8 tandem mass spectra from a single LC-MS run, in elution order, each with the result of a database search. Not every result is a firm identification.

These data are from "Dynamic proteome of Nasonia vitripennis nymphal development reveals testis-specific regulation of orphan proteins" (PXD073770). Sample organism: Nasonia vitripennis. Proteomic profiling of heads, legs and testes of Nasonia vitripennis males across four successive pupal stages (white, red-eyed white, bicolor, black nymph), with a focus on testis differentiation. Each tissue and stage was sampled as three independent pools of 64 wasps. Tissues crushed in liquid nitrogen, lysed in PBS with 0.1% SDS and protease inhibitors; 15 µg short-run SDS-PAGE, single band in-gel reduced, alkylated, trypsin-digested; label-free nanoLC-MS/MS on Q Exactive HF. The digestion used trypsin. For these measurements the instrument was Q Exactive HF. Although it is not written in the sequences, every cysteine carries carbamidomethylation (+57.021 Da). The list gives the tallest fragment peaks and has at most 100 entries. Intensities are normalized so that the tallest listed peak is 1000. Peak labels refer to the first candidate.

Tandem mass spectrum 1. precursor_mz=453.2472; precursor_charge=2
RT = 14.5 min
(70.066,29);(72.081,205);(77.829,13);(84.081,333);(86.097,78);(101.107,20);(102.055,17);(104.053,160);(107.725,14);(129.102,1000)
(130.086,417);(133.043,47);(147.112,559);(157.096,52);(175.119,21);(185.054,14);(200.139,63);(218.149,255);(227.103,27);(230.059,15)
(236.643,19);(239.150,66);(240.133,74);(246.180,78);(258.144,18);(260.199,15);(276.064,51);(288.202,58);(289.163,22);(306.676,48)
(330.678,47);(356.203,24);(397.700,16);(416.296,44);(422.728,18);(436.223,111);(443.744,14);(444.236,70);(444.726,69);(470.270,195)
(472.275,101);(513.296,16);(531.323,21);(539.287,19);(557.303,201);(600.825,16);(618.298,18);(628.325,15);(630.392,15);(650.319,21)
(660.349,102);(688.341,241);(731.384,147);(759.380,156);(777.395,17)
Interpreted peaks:
72.081 Imm-V
84.081 Imm-K-17
101.107 Imm-K
104.053 Imm-M
129.102 y1-18
130.086 y1-17
147.112 y1
200.139 y2-18
218.149 y2
239.150 b2-17
436.223 y4
444.236 precursor-18^2
470.270 b4
539.287 b5-18
557.303 b5
650.319 y6
660.349 a6
688.341 b6
731.384 a7
759.380 b7
First choice: VRVDSMAK (99%)

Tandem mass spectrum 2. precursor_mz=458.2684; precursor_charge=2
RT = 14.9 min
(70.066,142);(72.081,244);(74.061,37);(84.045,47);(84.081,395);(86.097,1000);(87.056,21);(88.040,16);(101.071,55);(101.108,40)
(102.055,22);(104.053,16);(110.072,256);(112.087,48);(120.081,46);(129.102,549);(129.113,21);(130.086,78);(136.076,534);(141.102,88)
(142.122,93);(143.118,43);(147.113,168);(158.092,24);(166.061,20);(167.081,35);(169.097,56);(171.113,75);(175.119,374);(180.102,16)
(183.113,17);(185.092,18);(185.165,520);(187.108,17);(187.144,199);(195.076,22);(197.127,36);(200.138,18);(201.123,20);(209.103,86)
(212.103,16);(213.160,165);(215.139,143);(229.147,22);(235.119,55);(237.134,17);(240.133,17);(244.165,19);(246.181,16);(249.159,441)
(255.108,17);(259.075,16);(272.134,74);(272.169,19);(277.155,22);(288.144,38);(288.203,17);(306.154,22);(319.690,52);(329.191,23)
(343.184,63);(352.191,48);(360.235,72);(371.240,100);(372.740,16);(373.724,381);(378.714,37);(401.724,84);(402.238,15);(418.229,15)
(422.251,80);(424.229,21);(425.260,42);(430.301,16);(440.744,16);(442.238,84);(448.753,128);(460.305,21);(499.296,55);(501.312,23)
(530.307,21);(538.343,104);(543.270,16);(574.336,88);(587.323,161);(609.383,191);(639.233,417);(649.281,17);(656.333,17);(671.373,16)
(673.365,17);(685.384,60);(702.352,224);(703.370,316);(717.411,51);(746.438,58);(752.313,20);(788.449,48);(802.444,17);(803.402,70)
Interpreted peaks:
72.081 Imm-V
84.045 Imm-E-18
84.081 Imm-K-17
86.097 Imm-L/I
88.040 Imm-D
101.108 Imm-K
102.055 Imm-E
112.087 Imm-R-17
129.113 Imm-R
158.092 y1-17
175.119 y1
185.165 a2
213.160 b2
343.184 y6-18^2
352.191 y6^2
360.235 y3
401.724 y7^2
574.336 y5
703.370 y6
802.444 y7
First choice: LVEDVGKR (65%); APHAIHLR picked at isotope +1 (10%)
Looks chimeric with: KASAEALVK [z=2] - y1 147.113, b2 200.138, y2 246.181, y4 430.301, b7 671.373, y7 717.411, y8 788.449

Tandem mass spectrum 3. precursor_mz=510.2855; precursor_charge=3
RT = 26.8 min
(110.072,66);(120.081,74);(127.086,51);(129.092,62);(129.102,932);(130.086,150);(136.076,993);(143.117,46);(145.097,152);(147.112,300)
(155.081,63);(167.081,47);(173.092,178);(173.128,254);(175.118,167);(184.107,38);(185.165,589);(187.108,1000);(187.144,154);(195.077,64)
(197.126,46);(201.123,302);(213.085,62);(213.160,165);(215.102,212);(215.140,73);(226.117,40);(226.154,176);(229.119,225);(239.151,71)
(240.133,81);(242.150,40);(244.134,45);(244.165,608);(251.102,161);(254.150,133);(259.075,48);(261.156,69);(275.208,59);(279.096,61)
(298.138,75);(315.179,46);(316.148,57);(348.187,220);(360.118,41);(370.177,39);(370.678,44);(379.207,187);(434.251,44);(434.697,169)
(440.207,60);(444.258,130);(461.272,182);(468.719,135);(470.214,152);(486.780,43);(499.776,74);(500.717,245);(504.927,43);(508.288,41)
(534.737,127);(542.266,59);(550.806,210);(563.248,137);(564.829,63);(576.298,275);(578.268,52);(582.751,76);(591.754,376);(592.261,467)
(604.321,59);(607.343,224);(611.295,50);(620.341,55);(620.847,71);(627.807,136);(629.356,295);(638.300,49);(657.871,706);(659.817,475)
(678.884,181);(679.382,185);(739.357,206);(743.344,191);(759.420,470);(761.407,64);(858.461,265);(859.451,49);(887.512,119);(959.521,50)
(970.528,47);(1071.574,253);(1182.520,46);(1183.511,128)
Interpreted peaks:
145.097 a2
155.081 b2-18
173.092 b2
175.118 y1
244.165 a3
254.150 b3-18
434.251 y3
444.258 y7^2
499.776 y8-17^2
508.288 y8^2
564.829 y9^2
620.341 y10-18^2
620.847 y10-18^2 iso1
629.356 y10^2
678.884 y11^2
679.382 y11^2 iso1
759.420 y6
887.512 y7
First choice: ATVELQKPVEMKR (90%)

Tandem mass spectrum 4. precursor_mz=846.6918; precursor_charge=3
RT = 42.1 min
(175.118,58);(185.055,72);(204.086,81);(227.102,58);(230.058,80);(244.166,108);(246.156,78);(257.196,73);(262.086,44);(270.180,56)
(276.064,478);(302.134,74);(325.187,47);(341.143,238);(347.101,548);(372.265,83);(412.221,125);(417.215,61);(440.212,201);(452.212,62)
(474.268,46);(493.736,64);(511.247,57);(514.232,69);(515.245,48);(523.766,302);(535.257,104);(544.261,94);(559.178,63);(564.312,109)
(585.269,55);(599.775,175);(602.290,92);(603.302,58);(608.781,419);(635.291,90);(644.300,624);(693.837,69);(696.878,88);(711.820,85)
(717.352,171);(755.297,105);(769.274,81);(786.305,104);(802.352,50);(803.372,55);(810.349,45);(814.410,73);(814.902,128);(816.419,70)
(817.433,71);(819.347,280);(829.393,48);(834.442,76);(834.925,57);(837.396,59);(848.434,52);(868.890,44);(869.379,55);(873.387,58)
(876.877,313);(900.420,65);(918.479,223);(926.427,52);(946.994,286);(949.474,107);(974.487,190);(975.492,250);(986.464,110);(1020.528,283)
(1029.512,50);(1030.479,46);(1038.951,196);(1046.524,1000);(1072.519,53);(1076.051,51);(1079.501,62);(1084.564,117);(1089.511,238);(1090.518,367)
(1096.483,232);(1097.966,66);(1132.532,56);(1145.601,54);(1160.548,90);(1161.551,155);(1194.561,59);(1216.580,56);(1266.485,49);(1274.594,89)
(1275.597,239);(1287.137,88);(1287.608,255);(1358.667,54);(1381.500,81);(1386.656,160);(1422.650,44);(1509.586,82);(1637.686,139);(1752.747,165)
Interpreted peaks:
244.166 y2
276.064 b2
341.143 PEN internal
347.101 b3
372.265 y3
440.212 PENV internal
559.178 PGCED internal
717.352 y6
769.274 b7-17
786.305 b7
819.347 y13-18^2
876.877 y14^2
926.427 y15^2
1038.951 y17-18^2
1096.483 y18^2
1194.561 y9
1637.686 y13-18
1752.747 y14
First choice: CDAPENVPGCEDWYKDDDKKP (90%)
Looks chimeric with: VGIM[Oxidation]NADGTVNEEVAR [z=2] - y1 175.118, y2 246.156, b3 270.180, b4 417.215, y4 474.268, y7 816.419, y9 974.487, y10 1089.511, y11 1160.548, y12 1274.594

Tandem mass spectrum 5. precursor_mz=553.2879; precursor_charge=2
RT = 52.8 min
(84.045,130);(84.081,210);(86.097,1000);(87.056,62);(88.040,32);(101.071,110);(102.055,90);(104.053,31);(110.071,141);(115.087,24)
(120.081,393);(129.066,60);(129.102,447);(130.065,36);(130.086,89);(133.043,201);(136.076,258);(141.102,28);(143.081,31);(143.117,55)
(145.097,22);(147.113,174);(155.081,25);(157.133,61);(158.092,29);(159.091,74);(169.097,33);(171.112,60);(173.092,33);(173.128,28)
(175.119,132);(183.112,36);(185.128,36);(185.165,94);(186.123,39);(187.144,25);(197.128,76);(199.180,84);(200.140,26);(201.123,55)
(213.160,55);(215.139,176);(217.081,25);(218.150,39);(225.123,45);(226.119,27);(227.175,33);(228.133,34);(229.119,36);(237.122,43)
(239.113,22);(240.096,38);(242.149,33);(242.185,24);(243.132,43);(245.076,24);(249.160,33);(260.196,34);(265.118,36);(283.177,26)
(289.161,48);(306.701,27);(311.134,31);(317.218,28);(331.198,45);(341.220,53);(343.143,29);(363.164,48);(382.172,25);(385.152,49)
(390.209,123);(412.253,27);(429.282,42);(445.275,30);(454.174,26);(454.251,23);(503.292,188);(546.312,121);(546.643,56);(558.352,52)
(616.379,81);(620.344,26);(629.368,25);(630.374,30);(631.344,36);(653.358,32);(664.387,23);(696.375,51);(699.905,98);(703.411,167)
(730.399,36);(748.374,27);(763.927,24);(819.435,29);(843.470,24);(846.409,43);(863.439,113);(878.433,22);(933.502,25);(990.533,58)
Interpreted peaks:
84.045 Imm-E-18
86.097 Imm-L/I
87.056 Imm-N
102.055 a1
133.043 Imm-C(cam)
158.092 y1-17
175.119 y1
215.139 a2
225.123 b2-18
243.132 b2
289.161 y2
385.152 b3-18
390.209 y3
503.292 y4
616.379 y5
703.411 y6
846.409 y7-17
863.439 y7
First choice: ELCSLLTNR (99%)

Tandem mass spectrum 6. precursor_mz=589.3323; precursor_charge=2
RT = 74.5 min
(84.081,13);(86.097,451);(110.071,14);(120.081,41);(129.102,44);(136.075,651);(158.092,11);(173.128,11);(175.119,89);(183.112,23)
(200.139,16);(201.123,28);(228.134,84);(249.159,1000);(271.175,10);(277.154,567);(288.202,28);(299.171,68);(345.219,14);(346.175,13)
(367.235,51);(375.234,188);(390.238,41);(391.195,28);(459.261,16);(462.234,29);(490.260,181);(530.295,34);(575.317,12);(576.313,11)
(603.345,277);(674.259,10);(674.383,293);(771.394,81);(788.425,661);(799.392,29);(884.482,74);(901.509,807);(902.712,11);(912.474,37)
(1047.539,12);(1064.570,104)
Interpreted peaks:
86.097 Imm-L/I
136.075 Imm-Y
158.092 y1-17
173.128 SL-28 internal
175.119 y1
183.112 SL-18 internal
200.139 LN-28 internal
201.123 SL internal
228.134 LN internal
249.159 a2
271.175 y2-17
277.154 b2
288.202 y2
299.171 LNA internal
375.234 y3
390.238 b3
391.195 YLN internal
462.234 YLNA internal
490.260 y4
575.317 b5
603.345 y5
674.383 y6
771.394 y7-17
788.425 y7
884.482 y8-17
901.509 y8
1047.539 y9-17
1064.570 y9
First choice: LYLNALDSLR (99%)

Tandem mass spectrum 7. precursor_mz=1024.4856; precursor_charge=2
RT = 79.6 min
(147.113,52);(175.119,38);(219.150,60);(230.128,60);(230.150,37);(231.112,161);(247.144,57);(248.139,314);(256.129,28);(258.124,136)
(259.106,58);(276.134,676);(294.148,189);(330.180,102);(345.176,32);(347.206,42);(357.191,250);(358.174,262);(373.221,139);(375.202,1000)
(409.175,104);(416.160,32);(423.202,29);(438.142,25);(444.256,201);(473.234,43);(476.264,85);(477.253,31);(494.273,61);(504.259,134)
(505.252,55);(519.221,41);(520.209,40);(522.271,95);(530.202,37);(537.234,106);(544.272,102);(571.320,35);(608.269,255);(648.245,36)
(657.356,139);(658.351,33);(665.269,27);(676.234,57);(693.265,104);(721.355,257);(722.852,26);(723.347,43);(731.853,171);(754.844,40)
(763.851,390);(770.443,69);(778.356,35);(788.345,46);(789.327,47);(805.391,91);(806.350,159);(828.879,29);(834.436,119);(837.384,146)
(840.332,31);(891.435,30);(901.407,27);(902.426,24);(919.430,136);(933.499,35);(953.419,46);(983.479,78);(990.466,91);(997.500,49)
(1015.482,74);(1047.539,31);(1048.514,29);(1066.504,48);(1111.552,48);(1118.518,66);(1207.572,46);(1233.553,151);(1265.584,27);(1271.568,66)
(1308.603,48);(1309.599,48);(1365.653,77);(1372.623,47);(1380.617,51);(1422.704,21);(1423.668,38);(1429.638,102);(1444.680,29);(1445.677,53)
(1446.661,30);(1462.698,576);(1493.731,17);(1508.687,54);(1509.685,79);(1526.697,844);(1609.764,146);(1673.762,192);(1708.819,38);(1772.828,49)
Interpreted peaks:
147.113 y1
219.150 FV-28 internal
230.150 y2-64
247.144 FV internal
248.139 a2
256.129 PGT internal
258.124 b2-18
259.106 b2-17
276.134 b2
294.148 y2
345.176 y3-64
347.206 a3
357.191 b3-18
358.174 b3-17
375.202 b3
409.175 y3
416.160 PGTC internal
438.142 CNY internal
473.234 y4-64
494.273 a4
504.259 b4-18
519.221 y4-18
520.209 y4-17
522.271 b4
530.202 PGTCN internal
537.234 y4
544.272 y5-64
608.269 y5
657.356 y6-64
693.265 PGTCNY internal
721.355 y6
731.853 y13-64^2
754.844 y13-18^2
763.851 y13^2
770.443 y7-64
805.391 y14-64^2
828.879 y14-17^2
834.436 y7
837.384 y14^2
933.499 y8-64
997.500 y8
1015.482 precursor-18^2
1047.539 y9-64
1111.552 y9
1207.572 y10-64
1271.568 y10
1309.599 b11-18
1365.653 y12-64
1372.623 y11
1423.668 b12-17
1429.638 y12
1462.698 y13-64
1493.731 b13-18
1508.687 y13-18
1509.685 y13-18 iso1
1526.697 y13
1609.764 y14-64
1673.762 y14
1772.828 y15
First choice: QFVFPGTCNYILAQDM[Oxidation]K (99%)

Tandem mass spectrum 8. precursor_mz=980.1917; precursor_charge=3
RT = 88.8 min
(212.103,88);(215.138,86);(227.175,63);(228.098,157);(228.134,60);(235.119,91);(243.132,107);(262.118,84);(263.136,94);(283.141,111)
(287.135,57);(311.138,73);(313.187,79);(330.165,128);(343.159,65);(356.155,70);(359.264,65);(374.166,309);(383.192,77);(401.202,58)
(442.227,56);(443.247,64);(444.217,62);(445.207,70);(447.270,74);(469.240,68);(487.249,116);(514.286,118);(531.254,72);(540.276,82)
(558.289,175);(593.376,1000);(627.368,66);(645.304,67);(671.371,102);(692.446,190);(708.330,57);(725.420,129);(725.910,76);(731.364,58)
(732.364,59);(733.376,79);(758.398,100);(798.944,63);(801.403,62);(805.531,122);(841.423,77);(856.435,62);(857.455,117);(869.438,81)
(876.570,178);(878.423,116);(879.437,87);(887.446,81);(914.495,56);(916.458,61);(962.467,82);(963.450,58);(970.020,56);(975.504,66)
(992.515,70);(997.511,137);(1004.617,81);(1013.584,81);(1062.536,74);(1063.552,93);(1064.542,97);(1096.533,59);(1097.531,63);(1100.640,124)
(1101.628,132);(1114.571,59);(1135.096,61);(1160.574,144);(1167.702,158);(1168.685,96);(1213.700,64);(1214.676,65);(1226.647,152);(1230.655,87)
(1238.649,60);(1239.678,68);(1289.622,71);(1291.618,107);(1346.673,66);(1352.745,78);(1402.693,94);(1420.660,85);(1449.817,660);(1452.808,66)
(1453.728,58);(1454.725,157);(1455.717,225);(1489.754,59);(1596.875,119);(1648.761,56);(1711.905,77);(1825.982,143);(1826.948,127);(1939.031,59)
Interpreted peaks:
212.103 PN internal
215.138 EI-28 internal
227.175 II internal
228.098 b3-18
228.134 IN internal
235.119 PH internal
243.132 EI internal
283.141 PNA internal
287.135 SAQ internal
313.187 AQI internal
330.165 LSE internal
343.159 IND internal
356.155 b4-18
359.264 y3
374.166 b4
401.202 ALSE internal
443.247 LSEI internal
447.270 LVPH internal
469.240 b5-18
487.249 b5
540.276 b6-18
558.289 b6
593.376 y5
671.371 b7
692.446 y6
725.420 y13^2
758.398 b8
798.944 y14^2
805.531 y7
869.438 b9-18
876.570 y8
887.446 b9
970.020 y17^2
1004.617 y9
1167.702 y10
1226.647 y22^2
1352.745 y12
1449.817 y13
1489.754 b14
1596.875 y14
1711.905 y15
1825.982 y16
1939.031 y17
First choice: SSAQIALSEIINDFPNAYQALVPHIVK (99%)